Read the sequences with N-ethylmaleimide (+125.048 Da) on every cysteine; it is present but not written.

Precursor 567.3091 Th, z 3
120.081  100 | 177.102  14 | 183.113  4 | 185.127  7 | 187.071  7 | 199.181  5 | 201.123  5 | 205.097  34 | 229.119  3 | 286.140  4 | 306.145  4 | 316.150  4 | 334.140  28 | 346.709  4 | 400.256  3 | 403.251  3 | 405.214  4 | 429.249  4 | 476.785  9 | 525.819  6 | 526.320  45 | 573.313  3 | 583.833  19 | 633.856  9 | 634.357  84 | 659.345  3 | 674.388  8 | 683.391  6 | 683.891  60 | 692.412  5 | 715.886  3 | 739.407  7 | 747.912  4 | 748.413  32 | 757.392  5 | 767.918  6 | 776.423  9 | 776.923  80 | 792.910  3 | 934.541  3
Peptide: FGEVTDVFIPR[+10.0083]PFR[+10.0083] [secure]
Molecular formula: C68[13C]12H118N12[15N]8O20; Theoretical neutral mass: 1698.8997 Da; Error: +3.4 ppm; Share of listed intensity explained: 89%; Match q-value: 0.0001; Taxon: Drosophila melanogaster; Neutral mass: 1698.905 Da; Residues whose order the peaks leave open: P10-R11, P12-F13
Fragment annotation:
m/z 120.081: immonium F
m/z 634.357: y10++
m/z 776.923: y13++
m/z 683.891: y11++
m/z 526.320: y8++
m/z 205.097: b2
m/z 748.413: y12++
m/z 334.140: b3
m/z 583.833: y9++
m/z 177.102: a2
m/z 476.785: y7++
m/z 185.127: y1
m/z 187.071: internal GE
m/z 739.407: y12-H2O++
m/z 767.918: y13-H2O++
m/z 692.412: y5
m/z 201.123: internal VT
m/z 346.709: y5++
m/z 183.113: internal VT-H2O
m/z 306.145: a3
m/z 286.140: internal GEV
m/z 429.249: y3
m/z 316.150: internal VTD
m/z 229.119: internal EV
m/z 403.251: y6++

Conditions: Sampled organism(s): Drosophila melanogaster. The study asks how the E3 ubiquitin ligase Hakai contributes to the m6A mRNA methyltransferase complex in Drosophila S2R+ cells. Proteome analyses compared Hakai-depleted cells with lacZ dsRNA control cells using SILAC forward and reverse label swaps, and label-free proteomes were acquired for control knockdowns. Conditions of this sample: strain: S2R+; material: cells; silac mix: Hakai knockdown (heavy) vs lacZ control knockdown (light), forward. Peptides were produced with trypsin as the protease. The peptide ions were fragmented by HCD; the mass spectrometer was Q Exactive Plus.